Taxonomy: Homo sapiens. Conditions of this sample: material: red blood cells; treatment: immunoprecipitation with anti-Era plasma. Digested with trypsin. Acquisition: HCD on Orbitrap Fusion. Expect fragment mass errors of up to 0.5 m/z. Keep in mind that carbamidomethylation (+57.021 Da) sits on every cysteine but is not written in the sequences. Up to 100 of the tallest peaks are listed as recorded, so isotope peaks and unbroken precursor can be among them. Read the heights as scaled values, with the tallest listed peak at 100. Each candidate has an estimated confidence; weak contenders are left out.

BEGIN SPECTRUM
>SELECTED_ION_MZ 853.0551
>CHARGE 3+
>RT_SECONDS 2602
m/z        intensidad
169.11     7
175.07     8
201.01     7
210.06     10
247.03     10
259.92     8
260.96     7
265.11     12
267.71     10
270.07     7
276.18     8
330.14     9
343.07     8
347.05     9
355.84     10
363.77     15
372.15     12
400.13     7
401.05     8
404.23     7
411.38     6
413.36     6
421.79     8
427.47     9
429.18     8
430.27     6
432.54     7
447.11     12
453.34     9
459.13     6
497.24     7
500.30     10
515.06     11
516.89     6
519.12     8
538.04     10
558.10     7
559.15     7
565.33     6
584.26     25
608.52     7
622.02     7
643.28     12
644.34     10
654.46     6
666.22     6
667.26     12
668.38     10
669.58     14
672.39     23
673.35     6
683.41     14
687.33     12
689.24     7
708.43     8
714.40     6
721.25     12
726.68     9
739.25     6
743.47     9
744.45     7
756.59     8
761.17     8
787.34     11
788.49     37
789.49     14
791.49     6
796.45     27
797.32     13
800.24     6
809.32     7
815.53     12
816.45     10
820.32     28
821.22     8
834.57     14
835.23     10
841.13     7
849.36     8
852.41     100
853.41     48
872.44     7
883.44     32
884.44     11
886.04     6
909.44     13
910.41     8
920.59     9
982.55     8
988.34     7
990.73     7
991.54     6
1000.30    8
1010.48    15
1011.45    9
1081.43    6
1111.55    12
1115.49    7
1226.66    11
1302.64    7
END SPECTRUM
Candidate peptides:
  RQDDATGAGQDSEN(+0.98)EVSLVSGHQR | high, 95%
Modified residues: deamidation on N14; Elemental formula: C100H161N35O44; Precursor mass error: -0.1 ppm; Intensity explained: 22%; Bonds covered: 13 of 23; Protein's organism: Homo sapiens; Neutral mass: 2556.143 Da; Residues the ladder does not order: R1-D3, D4-T6, G7-G9, Q10-D11, S12-E13, G21-Q23
Matched peaks: 175.07 (y1) | 497.24 (y4) | 584.26 (y5) | 683.41 (y6) | 796.45 (y7) | 883.44 (y8) | 982.55 (y9) | 1111.55 (y10) | 1226.66 (y11) | 400.13 (b3) | 687.33 (b6) | 872.44 (b9) | 1115.49 (b11) | 788.49 (b15 2+) | 372.15 (a3) | 787.34 (a8) | 884.44 (y8 M+1)